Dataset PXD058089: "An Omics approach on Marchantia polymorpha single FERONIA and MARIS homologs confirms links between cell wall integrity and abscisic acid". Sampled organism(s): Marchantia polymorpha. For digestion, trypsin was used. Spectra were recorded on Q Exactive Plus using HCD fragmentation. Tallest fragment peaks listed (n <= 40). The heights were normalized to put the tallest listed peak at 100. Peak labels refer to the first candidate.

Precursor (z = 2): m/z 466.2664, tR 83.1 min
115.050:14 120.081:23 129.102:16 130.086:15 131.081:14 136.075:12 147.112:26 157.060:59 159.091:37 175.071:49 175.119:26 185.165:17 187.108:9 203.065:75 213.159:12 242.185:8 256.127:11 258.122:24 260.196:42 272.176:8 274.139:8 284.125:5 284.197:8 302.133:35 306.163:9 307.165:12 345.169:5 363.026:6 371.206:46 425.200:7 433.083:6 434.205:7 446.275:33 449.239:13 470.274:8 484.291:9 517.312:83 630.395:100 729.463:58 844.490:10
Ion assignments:
147.112 → y1 +K
260.196 → y2 +L
446.275 → y3 +W
517.312 → y4 +A
630.395 → y5 +L
729.463 → y6 +V
844.490 → y7 +D
203.065 → b2 +SD
302.133 → b3 +V
129.102 → y1-H2O
130.086 → y1-NH3
242.185 → y2-H2O
284.125 → b3-H2O
175.071 → a2
274.139 → a3
185.165 → VL-CO internal
213.159 → VL internal
258.122 → AW internal
284.197 → VLA internal
371.206 → LAW internal
470.274 → VLAW internal
484.291 → LAWL internal
159.091 → Imm-W
Proposed peptide: SDVLAWLK
Reliability: 0.99
Close rivals: none in contention
Molecular formula: C44H70N10O12
Theoretical neutral mass: 930.5175 Da
Precursor mass error: +0.8 ppm
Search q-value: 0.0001
Neutral mass: 930.518 Da
Order taken from the database: none